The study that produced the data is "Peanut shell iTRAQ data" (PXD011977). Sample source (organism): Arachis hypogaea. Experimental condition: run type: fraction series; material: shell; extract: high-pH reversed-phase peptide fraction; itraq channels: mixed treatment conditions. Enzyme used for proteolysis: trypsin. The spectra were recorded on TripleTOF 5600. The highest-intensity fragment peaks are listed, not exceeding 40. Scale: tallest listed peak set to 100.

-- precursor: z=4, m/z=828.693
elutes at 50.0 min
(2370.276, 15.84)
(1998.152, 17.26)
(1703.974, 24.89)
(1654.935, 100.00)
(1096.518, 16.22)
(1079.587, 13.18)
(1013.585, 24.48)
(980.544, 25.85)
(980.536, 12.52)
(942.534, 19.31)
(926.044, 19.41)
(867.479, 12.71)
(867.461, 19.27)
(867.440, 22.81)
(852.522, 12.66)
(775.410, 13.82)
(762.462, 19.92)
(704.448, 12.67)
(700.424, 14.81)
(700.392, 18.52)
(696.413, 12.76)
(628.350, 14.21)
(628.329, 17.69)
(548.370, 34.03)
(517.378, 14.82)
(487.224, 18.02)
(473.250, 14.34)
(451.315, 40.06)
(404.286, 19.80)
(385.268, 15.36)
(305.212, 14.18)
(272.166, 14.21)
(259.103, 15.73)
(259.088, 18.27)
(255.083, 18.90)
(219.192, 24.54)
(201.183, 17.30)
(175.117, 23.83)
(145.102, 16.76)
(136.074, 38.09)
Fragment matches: 175.117 y1+, 700.392 y6+, 942.534 y8+, 404.286 b1+, 1703.974 b13+, 926.044 b14++, 1998.152 b15+, 2370.276 b19+, 305.212 tag ion
Leading candidate: (+304.21)-VIVNPNRPPVQANFFETAAIESLDIPR - high, 90%
Modifications: an iTRAQ 8-plex tag on the N-terminus
Formula: C143[13C]7H239N40[15N]O43
Monoisotopic mass: 3310.7981 Da
Intensity explained: 21%
Bonds covered: 7 of 26
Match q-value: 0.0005
Stretches of unproven order: I2-N13, E16-A19, I20-E21, S22-P26